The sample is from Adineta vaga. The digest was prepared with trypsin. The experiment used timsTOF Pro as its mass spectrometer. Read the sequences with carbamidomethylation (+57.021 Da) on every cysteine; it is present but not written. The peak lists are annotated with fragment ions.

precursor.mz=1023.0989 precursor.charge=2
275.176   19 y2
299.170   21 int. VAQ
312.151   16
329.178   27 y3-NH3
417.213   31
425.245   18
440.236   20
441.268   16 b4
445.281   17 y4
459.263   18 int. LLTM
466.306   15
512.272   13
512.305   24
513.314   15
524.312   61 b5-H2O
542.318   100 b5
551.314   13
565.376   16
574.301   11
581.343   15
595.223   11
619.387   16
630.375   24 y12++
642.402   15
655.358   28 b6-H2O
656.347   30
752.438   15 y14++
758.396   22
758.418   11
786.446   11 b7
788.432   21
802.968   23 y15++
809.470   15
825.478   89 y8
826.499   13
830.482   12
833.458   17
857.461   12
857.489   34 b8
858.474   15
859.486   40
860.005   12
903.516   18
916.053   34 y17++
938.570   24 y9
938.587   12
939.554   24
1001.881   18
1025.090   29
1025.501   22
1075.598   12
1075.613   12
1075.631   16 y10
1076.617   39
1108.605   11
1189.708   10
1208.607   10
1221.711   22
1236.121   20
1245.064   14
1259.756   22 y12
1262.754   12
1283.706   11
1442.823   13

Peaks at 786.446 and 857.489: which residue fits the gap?
Gap: 71.043 | Match: alanine (A) | Residue mass: 71.037

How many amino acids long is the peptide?
19 residues in total.

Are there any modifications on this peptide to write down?
No, nothing to report.

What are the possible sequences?
DVLLTMIAIHLPSPVVAQK - almost certain

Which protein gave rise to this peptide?
Tr-type G domain-containing protein (EDS130_LOCUS27413, A0A814ZBF2, Adineta ricciae), residues 335 to 353 (other genes whose proteins hold it: 14).

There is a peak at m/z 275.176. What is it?
The ion y2 accounts for m/z 275.176: the last 2 residues (QK), charge 1+.